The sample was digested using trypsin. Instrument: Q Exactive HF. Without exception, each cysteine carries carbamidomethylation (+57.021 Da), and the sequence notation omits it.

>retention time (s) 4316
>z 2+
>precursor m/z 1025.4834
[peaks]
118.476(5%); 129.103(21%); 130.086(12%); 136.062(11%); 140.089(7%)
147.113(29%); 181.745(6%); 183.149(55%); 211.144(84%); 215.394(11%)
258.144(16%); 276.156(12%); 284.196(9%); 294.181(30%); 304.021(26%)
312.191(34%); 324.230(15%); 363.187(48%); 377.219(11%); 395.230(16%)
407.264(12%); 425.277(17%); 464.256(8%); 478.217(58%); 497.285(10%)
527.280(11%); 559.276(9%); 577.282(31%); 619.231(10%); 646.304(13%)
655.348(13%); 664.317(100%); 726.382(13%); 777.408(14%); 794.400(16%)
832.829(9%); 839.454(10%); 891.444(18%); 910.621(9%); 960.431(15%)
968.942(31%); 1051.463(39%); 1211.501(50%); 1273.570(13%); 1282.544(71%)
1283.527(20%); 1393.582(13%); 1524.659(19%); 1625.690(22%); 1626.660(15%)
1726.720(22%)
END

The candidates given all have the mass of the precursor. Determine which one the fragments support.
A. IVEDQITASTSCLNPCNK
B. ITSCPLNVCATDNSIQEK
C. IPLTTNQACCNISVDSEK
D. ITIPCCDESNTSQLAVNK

IPLTTNQACCNISVDSEK, option C. Per candidate, the matched b and y ions number 2 for A, 3 for B, 20 for C and 4 for D.

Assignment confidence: very high, 99%
Annotation: 129.10 -> y1-H2O, 130.09 -> y1-NH3, 147.11 -> y1, 183.15 -> a2, 211.14 -> b2, 258.14 -> y2-H2O, 276.16 -> y2, 294.18 -> int PLT-H2O, 312.19 -> int PLT, 324.23 -> b3, 363.19 -> y3, 407.26 -> b4-H2O, 425.28 -> b4, 478.22 -> y4, 527.28 -> int PLTTN, 559.28 -> y5-H2O, 577.28 -> y5, 646.30 -> y6-H2O, 664.32 -> y6, 777.41 -> y7, 839.45 -> b8, 891.44 -> y8, 960.43 -> y17-NH3++, 968.94 -> y17++, 1051.46 -> y9, 1211.50 -> y10, 1273.57 -> b11, 1282.54 -> y11, 1393.58 -> y12-NH3, 1524.66 -> y13, 1625.69 -> y14, 1726.72 -> y15